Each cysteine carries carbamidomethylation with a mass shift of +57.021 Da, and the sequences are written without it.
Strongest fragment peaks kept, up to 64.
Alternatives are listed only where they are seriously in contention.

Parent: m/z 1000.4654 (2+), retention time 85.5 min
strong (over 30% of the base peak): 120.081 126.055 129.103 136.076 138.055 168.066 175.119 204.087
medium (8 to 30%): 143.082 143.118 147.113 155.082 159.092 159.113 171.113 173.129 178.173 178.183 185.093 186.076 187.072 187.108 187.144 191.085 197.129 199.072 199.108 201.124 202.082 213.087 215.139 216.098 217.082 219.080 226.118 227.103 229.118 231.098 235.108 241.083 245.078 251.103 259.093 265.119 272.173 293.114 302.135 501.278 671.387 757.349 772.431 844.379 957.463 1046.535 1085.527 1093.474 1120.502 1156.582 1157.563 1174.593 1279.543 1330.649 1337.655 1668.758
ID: unknown

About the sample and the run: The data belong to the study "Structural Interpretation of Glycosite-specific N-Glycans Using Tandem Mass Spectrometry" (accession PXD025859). Protease used: trypsin. Fragmentation by HCD; spectra measured on Orbitrap Fusion Lumos.